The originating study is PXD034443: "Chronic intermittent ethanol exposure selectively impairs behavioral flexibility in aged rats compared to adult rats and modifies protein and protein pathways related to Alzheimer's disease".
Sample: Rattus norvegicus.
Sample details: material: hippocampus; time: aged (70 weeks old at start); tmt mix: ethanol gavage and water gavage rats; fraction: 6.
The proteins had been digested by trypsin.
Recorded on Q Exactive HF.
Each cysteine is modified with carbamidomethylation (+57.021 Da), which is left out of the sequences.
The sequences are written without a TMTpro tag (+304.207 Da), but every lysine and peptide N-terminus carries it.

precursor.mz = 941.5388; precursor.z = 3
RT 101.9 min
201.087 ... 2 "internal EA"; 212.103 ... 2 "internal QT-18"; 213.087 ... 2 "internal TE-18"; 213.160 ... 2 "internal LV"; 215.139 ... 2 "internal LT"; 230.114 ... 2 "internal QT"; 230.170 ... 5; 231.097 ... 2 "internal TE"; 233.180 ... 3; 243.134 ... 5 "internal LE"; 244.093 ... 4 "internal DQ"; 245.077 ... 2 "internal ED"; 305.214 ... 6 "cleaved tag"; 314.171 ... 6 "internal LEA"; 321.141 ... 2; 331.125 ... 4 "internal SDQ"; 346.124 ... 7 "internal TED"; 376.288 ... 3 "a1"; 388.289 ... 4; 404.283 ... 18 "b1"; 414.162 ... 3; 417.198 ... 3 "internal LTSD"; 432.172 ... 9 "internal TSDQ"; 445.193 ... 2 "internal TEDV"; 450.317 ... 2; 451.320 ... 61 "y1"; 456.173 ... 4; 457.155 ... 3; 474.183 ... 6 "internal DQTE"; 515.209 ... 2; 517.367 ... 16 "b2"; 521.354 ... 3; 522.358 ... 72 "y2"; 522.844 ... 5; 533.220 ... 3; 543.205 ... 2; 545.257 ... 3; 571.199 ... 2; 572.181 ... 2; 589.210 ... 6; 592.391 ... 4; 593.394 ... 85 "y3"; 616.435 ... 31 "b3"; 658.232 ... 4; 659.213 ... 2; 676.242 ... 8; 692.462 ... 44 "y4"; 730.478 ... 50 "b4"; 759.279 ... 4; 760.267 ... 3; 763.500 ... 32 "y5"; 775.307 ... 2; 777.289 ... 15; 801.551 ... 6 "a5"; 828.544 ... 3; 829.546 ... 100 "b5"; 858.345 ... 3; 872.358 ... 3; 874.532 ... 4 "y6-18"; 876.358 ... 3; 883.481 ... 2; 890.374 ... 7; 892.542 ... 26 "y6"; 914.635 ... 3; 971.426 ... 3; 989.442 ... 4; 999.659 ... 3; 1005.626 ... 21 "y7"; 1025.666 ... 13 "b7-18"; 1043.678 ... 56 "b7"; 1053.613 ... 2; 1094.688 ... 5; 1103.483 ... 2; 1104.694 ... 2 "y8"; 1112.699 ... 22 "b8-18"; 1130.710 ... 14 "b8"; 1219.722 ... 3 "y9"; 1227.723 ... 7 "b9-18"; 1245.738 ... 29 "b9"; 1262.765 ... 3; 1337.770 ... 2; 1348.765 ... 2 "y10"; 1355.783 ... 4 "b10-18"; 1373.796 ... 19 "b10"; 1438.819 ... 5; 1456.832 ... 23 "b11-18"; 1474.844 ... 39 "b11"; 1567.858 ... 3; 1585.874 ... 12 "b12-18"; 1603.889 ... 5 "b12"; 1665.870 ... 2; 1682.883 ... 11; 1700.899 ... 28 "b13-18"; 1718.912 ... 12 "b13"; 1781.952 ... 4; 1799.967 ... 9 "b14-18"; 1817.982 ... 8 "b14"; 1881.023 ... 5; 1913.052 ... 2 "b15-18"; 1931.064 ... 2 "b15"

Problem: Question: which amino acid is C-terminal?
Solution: K, that is, lysine.

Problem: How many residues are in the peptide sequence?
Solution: It has 21 residues.

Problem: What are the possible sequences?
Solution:
1) VLVNVLTSDQTEDVLEAVAAK [99%]

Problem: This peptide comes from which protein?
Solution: Sorting nexin-17 (Snx17, Q6AYS6), residues 129 to 149.

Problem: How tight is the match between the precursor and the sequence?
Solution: Theoretical m/z = 941.5384, thus error = +0.4 ppm.

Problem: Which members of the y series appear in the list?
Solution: y1, y2, y3, y4, y5, y6, y7, y8, y9 and y10.